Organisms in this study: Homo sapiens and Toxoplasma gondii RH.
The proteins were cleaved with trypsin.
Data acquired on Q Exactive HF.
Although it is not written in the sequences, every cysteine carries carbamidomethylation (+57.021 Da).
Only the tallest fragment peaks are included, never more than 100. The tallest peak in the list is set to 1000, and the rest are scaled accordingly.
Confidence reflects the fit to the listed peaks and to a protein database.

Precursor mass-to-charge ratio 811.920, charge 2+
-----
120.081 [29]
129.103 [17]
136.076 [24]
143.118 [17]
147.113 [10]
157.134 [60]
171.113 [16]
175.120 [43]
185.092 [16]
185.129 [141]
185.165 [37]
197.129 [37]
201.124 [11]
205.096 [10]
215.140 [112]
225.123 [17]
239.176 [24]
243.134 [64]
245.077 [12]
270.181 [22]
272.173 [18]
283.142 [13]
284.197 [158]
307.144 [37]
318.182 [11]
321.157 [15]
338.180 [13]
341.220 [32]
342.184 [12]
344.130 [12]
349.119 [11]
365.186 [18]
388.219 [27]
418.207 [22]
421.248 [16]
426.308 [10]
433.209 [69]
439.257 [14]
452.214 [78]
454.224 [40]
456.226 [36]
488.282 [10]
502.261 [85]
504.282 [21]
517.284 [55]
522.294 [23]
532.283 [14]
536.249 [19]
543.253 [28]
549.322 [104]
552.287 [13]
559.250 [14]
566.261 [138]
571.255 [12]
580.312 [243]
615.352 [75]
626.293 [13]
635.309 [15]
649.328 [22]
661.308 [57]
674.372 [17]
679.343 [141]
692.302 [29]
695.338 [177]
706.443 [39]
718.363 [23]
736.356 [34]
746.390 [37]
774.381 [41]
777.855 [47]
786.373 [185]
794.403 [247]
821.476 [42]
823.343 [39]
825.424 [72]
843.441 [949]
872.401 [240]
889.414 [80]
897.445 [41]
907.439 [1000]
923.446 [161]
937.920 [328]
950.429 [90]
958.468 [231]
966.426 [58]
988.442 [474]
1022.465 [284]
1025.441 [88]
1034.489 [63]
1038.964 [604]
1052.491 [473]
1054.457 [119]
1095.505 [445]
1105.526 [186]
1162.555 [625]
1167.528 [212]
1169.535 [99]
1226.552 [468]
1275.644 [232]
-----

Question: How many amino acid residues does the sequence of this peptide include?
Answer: 15 residues long.

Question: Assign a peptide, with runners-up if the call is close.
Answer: AIVLGFDPMLNSM(+15.99)AK
Match confidence: confident

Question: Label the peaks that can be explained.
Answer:
907.439: y8
843.441: y8-64
1162.555: y11-64
1226.552: y11
1022.465: y9
1275.644: y12-64
958.468: y9-64
284.197: b3
185.129: b2
679.343: y6
566.261: y5
1169.535: y10
502.261: y5-64
452.214: y4
433.209: internal-LGFD
157.134: a2
454.224: y8^2
746.390: y7-64
456.226: internal-PMLN
120.081: imm. F
388.219: y4-64
270.181: internal-VLG
365.186: y3
129.103: y1-18
344.130: internal-DPM
342.184: internal-PML
318.182: internal-LGF
349.119: internal-NSM(+15.99)
201.124: y2-17
147.113: y1

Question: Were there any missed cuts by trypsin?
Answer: No.

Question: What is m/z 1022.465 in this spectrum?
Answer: Ion y9 is the peak at m/z 1022.465: the last 9 residues (DPMLNSMAK), charge 1+.

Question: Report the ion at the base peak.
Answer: The ion y8 accounts for m/z 907.439: the last 8 residues (PMLNSMAK), charge 1+.